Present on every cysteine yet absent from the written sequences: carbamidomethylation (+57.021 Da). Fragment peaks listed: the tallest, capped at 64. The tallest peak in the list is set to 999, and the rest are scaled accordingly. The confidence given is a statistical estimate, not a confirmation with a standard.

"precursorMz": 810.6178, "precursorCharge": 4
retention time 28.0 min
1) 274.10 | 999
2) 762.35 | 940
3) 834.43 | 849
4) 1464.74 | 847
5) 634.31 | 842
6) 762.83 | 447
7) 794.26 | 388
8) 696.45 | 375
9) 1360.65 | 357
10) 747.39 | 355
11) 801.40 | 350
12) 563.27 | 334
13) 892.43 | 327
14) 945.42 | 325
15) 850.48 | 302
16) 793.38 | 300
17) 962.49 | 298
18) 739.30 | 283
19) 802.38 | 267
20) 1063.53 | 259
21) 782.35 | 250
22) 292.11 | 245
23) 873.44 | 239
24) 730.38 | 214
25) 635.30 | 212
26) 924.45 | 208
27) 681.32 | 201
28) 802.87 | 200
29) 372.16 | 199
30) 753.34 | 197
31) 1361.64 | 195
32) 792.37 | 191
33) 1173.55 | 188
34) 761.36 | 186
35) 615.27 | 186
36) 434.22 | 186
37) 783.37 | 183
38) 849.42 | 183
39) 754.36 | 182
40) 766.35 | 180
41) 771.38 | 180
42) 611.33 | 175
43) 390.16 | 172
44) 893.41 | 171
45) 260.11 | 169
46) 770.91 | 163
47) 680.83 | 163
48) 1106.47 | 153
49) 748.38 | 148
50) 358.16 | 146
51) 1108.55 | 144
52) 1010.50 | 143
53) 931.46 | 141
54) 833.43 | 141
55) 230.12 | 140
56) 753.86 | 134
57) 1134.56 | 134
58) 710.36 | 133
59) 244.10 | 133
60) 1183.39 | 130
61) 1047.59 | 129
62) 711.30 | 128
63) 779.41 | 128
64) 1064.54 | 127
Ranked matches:
#1 SSSQPSSCCSDPSKPGGNVEGATQSLAEQMR | strong
Modified residues: only the fixed ones
Chemical formula: C126H207N41O53S3
Mass error: +15.3 ppm
Bonds covered: 11 of 30
Peak assignments:
int GAT	230.12
b3-H2O	244.10
b4-H2O	372.16
b4	390.16
y3	434.22
y4	563.27
y5	634.31
y13^2	710.36
b14-H2O^2	739.30
y6	747.39
y7	834.43
y8	962.49
y9	1063.53
y10	1134.56
y11-H2O	1173.55
b11	1183.39

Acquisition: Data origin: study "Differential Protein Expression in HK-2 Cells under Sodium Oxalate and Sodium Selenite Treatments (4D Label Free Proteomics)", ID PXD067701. Taxon: Homo sapiens. Recorded for this sample: strain: HK-2; material: cells; treatment: sodium oxalate. Protein digestion was performed with trypsin. The peptide ions were fragmented by HCD; the mass spectrometer was Q Exactive.